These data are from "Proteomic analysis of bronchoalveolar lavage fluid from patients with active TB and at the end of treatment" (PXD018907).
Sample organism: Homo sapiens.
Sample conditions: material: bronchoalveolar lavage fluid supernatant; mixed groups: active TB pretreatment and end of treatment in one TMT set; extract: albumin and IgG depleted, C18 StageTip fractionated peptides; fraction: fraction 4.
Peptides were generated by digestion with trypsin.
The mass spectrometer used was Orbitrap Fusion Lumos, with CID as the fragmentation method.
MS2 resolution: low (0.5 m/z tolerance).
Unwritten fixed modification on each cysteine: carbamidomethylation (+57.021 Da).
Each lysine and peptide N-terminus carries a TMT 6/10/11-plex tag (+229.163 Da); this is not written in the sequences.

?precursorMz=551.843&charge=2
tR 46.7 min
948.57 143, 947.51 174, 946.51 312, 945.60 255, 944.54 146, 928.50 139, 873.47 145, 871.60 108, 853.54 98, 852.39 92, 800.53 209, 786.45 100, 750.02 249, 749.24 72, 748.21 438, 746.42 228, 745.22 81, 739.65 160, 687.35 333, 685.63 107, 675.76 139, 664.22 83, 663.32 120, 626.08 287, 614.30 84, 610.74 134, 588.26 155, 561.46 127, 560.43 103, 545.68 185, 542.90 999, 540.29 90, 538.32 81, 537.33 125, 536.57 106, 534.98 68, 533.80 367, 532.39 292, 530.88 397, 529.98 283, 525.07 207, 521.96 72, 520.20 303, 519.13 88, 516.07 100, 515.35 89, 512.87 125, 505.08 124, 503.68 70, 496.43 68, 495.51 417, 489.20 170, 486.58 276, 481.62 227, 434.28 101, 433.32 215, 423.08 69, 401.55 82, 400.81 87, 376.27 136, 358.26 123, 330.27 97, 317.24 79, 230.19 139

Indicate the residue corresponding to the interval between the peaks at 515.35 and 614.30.
Delta = 98.95; match: valine (V) (residue mass 99.07).

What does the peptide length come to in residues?
Residue count: 9.

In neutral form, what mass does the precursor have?
A neutral mass of 1101.671 Da follows from (m/z − 1.00728) × 2.

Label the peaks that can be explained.
| m/z | ion |
|---|---|
| 515.35 | y5 |
| 614.30 | y6 +V |
| 786.45 | y8 +TA |
| 317.24 | b1 +S |
| 489.20 | b3 +TA |
| 588.26 | b4 +V |
| 687.35 | b5 +V |
| 800.53 | b6 +I |
| 871.60 | b7 +A |
| 928.50 | b8 +G |
| 853.54 | b7-18 |
| 542.90 | prec-18^2+ |

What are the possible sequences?
STAVVIAGR
Estimated probability: 99%

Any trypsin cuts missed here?
None present.